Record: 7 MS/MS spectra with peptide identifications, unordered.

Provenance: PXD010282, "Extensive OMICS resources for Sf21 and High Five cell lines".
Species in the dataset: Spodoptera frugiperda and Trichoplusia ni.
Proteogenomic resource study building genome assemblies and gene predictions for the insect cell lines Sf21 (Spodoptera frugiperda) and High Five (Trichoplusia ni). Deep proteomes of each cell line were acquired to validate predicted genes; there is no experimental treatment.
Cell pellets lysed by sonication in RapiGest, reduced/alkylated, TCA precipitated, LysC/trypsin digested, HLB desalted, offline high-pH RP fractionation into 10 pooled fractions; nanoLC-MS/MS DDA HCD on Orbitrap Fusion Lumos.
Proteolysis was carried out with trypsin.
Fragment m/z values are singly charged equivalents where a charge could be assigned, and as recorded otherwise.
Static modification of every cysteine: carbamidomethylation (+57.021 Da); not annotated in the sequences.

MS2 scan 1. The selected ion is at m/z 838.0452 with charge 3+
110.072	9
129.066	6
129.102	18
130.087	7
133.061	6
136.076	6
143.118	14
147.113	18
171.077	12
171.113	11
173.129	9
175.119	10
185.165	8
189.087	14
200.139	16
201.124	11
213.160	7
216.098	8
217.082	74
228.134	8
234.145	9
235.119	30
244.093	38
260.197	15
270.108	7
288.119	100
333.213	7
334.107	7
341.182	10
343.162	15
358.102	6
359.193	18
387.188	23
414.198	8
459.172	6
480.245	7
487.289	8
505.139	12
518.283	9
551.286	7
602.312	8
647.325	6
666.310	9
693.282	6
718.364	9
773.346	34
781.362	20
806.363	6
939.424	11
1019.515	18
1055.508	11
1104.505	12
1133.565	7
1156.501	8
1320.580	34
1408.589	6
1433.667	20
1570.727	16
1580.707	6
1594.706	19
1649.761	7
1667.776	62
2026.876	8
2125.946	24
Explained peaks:
- 110.072: imm H
- 129.102: y1-H2O+
- 130.087: y1-NH3+
- 143.118: int(AV-CO)
- 147.113: y1+
- 171.113: int(AV)
- 173.129: int(LS-CO)
- 189.087: a2+
- 201.124: int(LS)
- 217.082: b2+
- 235.119: int(PH)
- 260.197: y2+
- 270.108: b3-H2O+
- 288.119: b3+
- 359.193: a4+
- 387.188: b4+
- 459.172: int(VEDD)
- 518.283: y4+
- 647.325: y5+
- 718.364: y6+
- 1104.505: y10+
- 1320.580: y12+
- 1433.667: y13+
- 1570.727: y14+
- 1649.761: y15-H2O+
- 1667.776: y15+
- 2026.876: y18+
- 2125.946: y19+
Likeliest peptide: TDAVVEDDPHLSEGEAEAEEELK
Confidence in the match: 0.99
Precursor mass error: +0.0 ppm | Neutral mass: 2511.114 Da

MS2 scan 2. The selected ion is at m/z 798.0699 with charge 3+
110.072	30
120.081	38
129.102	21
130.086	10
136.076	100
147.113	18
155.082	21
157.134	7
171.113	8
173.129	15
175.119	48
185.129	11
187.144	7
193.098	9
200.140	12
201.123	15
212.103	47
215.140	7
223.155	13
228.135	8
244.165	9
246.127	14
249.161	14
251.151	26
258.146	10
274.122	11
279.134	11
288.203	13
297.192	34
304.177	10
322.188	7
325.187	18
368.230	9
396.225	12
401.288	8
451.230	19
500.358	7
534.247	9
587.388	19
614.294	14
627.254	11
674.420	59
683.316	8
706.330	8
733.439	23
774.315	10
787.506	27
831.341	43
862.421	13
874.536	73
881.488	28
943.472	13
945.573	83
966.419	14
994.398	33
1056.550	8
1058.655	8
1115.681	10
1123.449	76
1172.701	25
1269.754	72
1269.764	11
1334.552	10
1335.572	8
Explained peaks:
- 110.072: imm H
- 136.076: imm Y
- 155.082: int(PG)
- 157.134: int(LA-CO)
- 171.113: int(GL)
- 173.129: int(SL-CO)
- 175.119: y1+
- 185.129: int(LA)
- 201.123: int(SL)
- 212.103: int(PGG)
- 223.155: a2+
- 228.135: int(GGL)
- 251.151: b2+
- 288.203: y2+
- 304.177: b3-H2O+
- 322.188: b3+
- 325.187: int(PGGL)
- 396.225: int(PGGLA)
- 401.288: y3+
- 451.230: b4+
- 500.358: y4+
- 587.388: y5+
- 614.294: b5+
- 674.420: y6+
- 787.506: y7+
- 831.341: b7+
- 874.536: y8+
- 945.573: y9+
- 1058.655: y10+
- 1115.681: y11+
- 1123.449: b9+
- 1172.701: y12+
- 1269.754: y13+
- 1334.552: b12+
Likeliest peptide: HLAEYCGYEPGGLASLSSVLLR
Confidence in the match: 0.99
Precursor mass error: -0.6 ppm | Neutral mass: 2391.188 Da

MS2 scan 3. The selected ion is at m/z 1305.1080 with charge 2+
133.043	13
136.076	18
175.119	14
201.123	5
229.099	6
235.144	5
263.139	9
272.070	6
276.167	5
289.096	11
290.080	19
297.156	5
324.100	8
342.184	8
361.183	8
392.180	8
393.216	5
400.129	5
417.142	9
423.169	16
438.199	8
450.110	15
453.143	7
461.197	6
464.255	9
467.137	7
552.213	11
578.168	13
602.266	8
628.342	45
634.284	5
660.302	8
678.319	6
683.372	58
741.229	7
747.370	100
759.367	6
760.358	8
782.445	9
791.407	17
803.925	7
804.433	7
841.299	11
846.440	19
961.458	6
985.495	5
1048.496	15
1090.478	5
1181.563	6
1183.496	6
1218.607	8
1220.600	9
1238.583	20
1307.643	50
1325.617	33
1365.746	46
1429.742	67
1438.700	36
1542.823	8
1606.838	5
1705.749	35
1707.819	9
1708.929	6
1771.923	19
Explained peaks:
- 133.043: imm C(cam)
- 136.076: imm Y
- 235.144: a2+
- 263.139: b2+
- 342.184: int(PML)
- 393.216: y3+
- 423.169: b3+
- 450.110: int(CEC)
- 453.143: int(YCE)
- 464.255: y4+
- 552.213: b4+
- 578.168: int(CECQ)
- 683.372: y7-CH4SO+
- 747.370: y7+
- 782.445: y8-CH4SO+
- 846.440: y8+
- 961.458: y9+
- 1048.496: y10+
- 1218.607: y12+
Likeliest peptide: VYCECQPMLPLGLSDVPGEAM(ox)VK
Confidence in the match: 0.90
Precursor mass error: -1.2 ppm | Neutral mass: 2608.201 Da

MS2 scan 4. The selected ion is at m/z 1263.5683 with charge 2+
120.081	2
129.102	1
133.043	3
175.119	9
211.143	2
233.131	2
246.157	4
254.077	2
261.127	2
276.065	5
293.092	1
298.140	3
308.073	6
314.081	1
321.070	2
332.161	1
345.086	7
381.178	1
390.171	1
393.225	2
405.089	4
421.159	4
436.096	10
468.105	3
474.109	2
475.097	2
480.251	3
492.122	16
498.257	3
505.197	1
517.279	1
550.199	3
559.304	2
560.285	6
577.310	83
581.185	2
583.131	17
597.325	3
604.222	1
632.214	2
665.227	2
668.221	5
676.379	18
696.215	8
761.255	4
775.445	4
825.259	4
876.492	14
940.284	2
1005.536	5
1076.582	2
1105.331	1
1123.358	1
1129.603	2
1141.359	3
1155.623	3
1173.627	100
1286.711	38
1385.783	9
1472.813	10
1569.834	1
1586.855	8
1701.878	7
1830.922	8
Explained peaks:
- 120.081: imm F
- 133.043: imm C(cam)
- 175.119: y1+
- 211.143: int(LP)
- 233.131: int(M(ox)I-CO)
- 246.157: y2+
- 261.127: int(M(ox)I)
- 276.065: b2+
- 298.140: int(PAE)
- 308.073: int(CM(ox))
- 321.070: int(CC)
- 332.161: int(PSF)
- 390.171: int(M(ox)IE)
- 393.225: y3+
- 421.159: int(CM(ox)I)
- 436.096: b3+
- 468.105: int(CCM(ox))
- 498.257: int(PAETV)
- 505.197: int(M(ox)IED)
- 550.199: int(CM(ox)IE)
- 559.304: y5-H2O+
- 560.285: y5-NH3+
- 577.310: y5+
- 581.185: int(CCM(ox)I)
- 583.131: b4+
- 597.325: int(PAETVV)
- 632.214: b5-CH4SO+
- 668.221: a5+
- 676.379: y6+
- 696.215: b5+
- 761.255: b6-CH4SO+
- 775.445: y7+
- 825.259: b6+
- 876.492: y8+
- 940.284: b7+
- 1005.536: y9+
- 1076.582: y10+
- 1123.358: b9-H2O+
- 1141.359: b9+
- 1155.623: y11-H2O+
- 1173.627: y11+
- 1286.711: y12+
- 1385.783: y13+
- 1472.813: y14+
- 1569.834: y15-NH3+
- 1586.855: y15+
- 1701.878: y16+
- 1830.922: y17+
Likeliest peptide: DCCM(ox)IEDNSVLPAETVVPSFAR
Confidence in the match: 0.99
Precursor mass error: -0.6 ppm | Neutral mass: 2525.122 Da

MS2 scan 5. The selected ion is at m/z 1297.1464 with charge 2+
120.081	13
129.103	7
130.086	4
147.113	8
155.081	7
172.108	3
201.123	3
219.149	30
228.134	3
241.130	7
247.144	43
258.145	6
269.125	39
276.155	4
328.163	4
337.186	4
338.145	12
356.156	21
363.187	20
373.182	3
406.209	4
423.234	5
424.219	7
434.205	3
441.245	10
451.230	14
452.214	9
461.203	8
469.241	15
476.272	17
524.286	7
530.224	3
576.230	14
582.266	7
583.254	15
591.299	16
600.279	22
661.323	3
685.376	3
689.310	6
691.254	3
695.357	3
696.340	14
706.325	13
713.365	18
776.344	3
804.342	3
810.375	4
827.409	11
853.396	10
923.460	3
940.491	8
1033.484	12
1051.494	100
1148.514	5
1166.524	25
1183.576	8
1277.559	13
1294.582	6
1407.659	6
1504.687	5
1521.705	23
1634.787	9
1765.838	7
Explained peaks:
- 120.081: imm F
- 129.103: y1-H2O+
- 130.086: y1-NH3+
- 147.113: y1+
- 155.081: int(PG)
- 201.123: int(SL)
- 219.149: a2+
- 228.134: int(IN)
- 247.144: b2+
- 258.145: y2-H2O+
- 269.125: int(PGN)
- 276.155: y2+
- 356.156: int(PGNS)
- 363.187: y3+
- 461.203: int(DPTF)
- 469.241: int(PGNSL)
- 476.272: y4+
- 576.230: int(PTFDD)
- 591.299: y5+
- 600.279: int(PGNSLM)
- 689.310: int(PTFDDL)
- 706.325: y6+
- 853.396: y7+
- 1033.484: y9-H2O+
- 1051.494: y9+
- 1148.514: y10-H2O+
- 1166.524: y10+
- 1277.559: y11-NH3+
- 1294.582: y11+
- 1407.659: y12+
- 1504.687: y13-NH3+
- 1521.705: y13+
- 1634.787: y14+
- 1765.838: y15+
Likeliest peptide: VFLPGNSLMINLQDPTFDDLSEK
Confidence in the match: 0.99
Precursor mass error: +0.0 ppm | Neutral mass: 2592.278 Da

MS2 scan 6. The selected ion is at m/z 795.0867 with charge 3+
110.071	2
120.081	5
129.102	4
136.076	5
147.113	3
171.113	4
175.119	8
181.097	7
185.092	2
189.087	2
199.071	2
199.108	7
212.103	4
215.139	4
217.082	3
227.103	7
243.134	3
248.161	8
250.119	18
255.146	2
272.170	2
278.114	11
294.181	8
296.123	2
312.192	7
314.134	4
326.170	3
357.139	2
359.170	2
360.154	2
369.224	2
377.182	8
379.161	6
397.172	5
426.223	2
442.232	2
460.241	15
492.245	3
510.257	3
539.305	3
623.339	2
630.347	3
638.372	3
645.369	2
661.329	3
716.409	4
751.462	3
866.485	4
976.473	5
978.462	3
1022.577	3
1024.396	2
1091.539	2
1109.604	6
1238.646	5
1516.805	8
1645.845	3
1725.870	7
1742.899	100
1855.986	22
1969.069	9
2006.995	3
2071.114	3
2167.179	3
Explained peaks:
- 120.081: imm F
- 171.113: int(VA)
- 175.119: y1+
- 181.097: int(PT-H2O)
- 185.092: int(SP)
- 189.087: a2+
- 199.071: b2-H2O+
- 199.108: int(PT)
- 215.139: int(TL)
- 217.082: b2+
- 227.103: int(PE)
- 255.146: y2-NH3+
- 272.170: y2+
- 294.181: int(PTL-H2O)
- 296.123: b3-H2O+
- 312.192: int(PTL)
- 314.134: b3+
- 397.172: b4-H2O+
- 510.257: b5-H2O+
- 623.339: b6-H2O+
- 716.409: y6+
- 1516.805: y13+
- 1645.845: y14+
- 1725.870: y15-NH3+
- 1742.899: y15+
- 1855.986: y16+
- 1969.069: y17+
- 2167.179: y19+
Likeliest peptide: ESPTLLPESVANCLRPSLFPR
Confidence in the match: 0.99
Precursor mass error: +0.7 ppm | Neutral mass: 2382.238 Da

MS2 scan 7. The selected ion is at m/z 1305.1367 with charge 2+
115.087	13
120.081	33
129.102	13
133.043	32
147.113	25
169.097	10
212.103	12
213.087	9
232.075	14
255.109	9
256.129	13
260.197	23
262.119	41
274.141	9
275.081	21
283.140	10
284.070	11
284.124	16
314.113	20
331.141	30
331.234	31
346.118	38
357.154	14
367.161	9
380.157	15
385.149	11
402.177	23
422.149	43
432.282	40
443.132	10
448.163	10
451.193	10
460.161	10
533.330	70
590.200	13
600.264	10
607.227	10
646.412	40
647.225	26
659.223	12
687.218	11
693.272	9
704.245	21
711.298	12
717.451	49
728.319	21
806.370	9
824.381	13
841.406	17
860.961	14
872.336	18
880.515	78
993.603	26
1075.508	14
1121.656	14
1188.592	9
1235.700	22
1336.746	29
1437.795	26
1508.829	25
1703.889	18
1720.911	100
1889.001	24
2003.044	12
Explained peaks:
- 120.081: imm F
- 129.102: y1-H2O+
- 133.043: imm C(cam)
- 147.113: y1+
- 169.097: int(PA)
- 212.103: int(GGP)
- 213.087: int(PD)
- 232.075: int(CA)
- 256.129: int(ATT-H2O)
- 260.197: y2+
- 262.119: b2+
- 274.141: int(ATT)
- 275.081: int(NC)
- 283.140: int(GGPA)
- 284.124: int(APD)
- 331.234: y3+
- 346.118: int(NCA)
- 422.149: b3+
- 432.282: y4+
- 460.161: int(NCAN)
- 533.330: y5+
- 590.200: b5-NH3+
- 600.264: int(PDATTN)
- 607.227: b5+
- 646.412: y6+
- 647.225: b6-NH3+
- 704.245: b7-NH3+
- 717.451: y7+
- 860.961: y16++
- 872.336: b9-NH3+
- 880.515: y8+
- 993.603: y9+
- 1121.656: y10+
- 1235.700: y11+
- 1336.746: y12+
- 1437.795: y13+
- 1508.829: y14+
- 1703.889: y16-NH3+
- 1720.911: y16+
- 1889.001: y18+
- 2003.044: y20+
Likeliest peptide: FNCANGGPAPDATTNQIYALTTAIK
Confidence in the match: 0.99
Precursor mass error: -0.1 ppm | Neutral mass: 2608.259 Da